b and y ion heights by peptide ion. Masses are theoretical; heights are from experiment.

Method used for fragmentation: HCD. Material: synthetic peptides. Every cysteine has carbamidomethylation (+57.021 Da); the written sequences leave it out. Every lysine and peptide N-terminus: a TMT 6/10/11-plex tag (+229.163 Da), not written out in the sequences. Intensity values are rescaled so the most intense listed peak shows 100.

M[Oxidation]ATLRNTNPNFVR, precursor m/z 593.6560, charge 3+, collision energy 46
175.119;100 <y1>|274.187;10 <y2>|316.679;3 <y5(2+)>|377.206;4 <b1>|421.256;12 <y3>|448.243;2 <b2>|517.287;3 <b7(2+)>|535.299;9 <y4>|549.290;6 <b3>|559.297;2 <y9(2+)>
574.308;8 <b8(2+)>|615.839;16 <y10(2+)>|632.352;51 <y5>|666.363;5 <y11(2+)>|679.856;4 <b10(2+)>|701.881;20 <y12(2+)>|746.394;13 <y6>|847.442;9 <y7>|961.485;12 <y8>

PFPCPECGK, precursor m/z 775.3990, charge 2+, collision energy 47
327.223;24 <b1>|376.276;57 <y1>|433.297;58 <y2>|474.291;100 <b2>|593.328;60 <y3>|722.370;15 <y4>|731.375;10 <b4>|819.423;99 <y5>|979.454;15 <y6>|1076.507;17 <y7>

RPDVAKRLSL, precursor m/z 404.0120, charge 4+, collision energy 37
132.102;11 <y1>|193.639;16 <b1(2+)>|219.134;10 <y2>|299.679;100 <b3(2+)>|349.213;11 <b4(2+)>|375.910;20 <b6(3+)>|384.732;4 <b5(2+)>|386.271;3 <b1>|409.926;3 <y9(3+)>|423.292;5 <y5(2+)>
427.943;3 <b7(3+)>|458.811;25 <y6(2+)>|465.638;1 <b8(3+)>|488.319;3 <y4>|508.345;31 <y7(2+)>|563.361;2 <b6(2+)>|565.858;9 <y8(2+)>|598.351;2 <b3>|614.385;11 <y9(2+)>

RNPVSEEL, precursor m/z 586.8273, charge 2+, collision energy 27
132.102;6 <y1>|348.721;15 <b4(2+)>|386.271;8 <b1>|392.237;7 <b5(2+)>|456.759;37 <b6(2+)>|477.219;4 <y4>|500.314;13 <b2>|521.280;100 <b7(2+)>|673.340;12 <y6>|696.435;6 <b4>
783.467;3 <b5>|1041.553;4 <b7>

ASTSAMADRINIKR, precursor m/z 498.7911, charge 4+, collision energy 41
175.119;100 <y1>|266.692;4 <y2(2+)>|301.207;34 <b1>|323.234;5 <y3(2+)>|343.568;55 <y6(3+)>|380.256;7 <y4(2+)>|381.910;2 <y7(3+)>|388.239;39 <b2>|405.589;4 <y8(3+)>|436.798;28 <y5(2+)>
449.269;6 <y9(3+)>|472.948;6 <y10(3+)>|489.287;46 <b3>|501.959;8 <y11(3+)>|514.848;24 <y6(2+)>|532.377;2 <y2>|535.642;6 <y12(3+)>|560.785;10 <b9(2+)>|564.652;18 <y13(3+)>|572.362;5 <y7(2+)>
576.319;79 <b4>|606.682;31 <b13(3+)>|607.880;11 <y8(2+)>|647.356;63 <b5>|673.400;11 <y9(2+)>|674.348;13 <b11(2+)>|708.919;8 <y10(2+)>|730.890;3 <b12(2+)>|752.435;14 <y11(2+)>|778.397;10 <b6>
802.959;9 <y12(2+)>|846.475;20 <y13(2+)>|849.434;3 <b7>|872.588;3 <y5>|964.461;9 <b8>

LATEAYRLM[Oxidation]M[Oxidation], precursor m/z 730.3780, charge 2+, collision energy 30
166.053;15 <y1>|313.089;22 <y2>|343.254;100 <b1>|414.291;53 <b2>|426.173;10 <y3>|515.339;18 <b3>|517.795;40 <b7(2+)>|574.337;15 <b8(2+)>|644.382;67 <b4>|647.855;50 <b9(2+)>
715.419;37 <b5>|816.374;15 <y6>|878.482;17 <b6>|945.417;7 <y7>|1046.464;12 <y8>|1117.502;18 <y9>

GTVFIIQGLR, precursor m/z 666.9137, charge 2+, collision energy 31
175.119;48 <y1>|287.192;13 <b1>|288.203;3 <y2>|345.224;7 <y3>|388.239;21 <b2>|473.283;9 <y4>|487.308;28 <b3>|523.821;5 <y9(2+)>|586.367;13 <y5>|634.376;56 <b4>
699.451;16 <y6>|747.460;100 <b5>|846.520;42 <y7>|860.544;62 <b6>|945.588;27 <y8>|988.603;33 <b7>|1045.624;38 <b8>|1046.636;29 <y9>|1158.708;30 <b9>

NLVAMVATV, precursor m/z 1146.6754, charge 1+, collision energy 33
344.213;28 <b1>|457.297;62 <b2>|556.366;80 <b3>|627.403;100 <b4>|758.443;92 <b5>|857.512;57 <b6>|928.549;30 <b7>|1029.596;9 <b8>

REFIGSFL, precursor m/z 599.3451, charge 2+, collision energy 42
132.102;65 <y1>|279.170;100 <y2>|386.271;38 <b1>|388.237;34 <b4(2+)>|416.748;95 <b5(2+)>|423.224;1 <y4>|460.264;96 <b6(2+)>|515.314;20 <b2>|533.798;20 <b7(2+)>|536.308;1 <y5>
662.382;24 <b3>|775.466;9 <b4>|832.488;24 <b5>|919.520;26 <b6>|1066.588;2 <b7>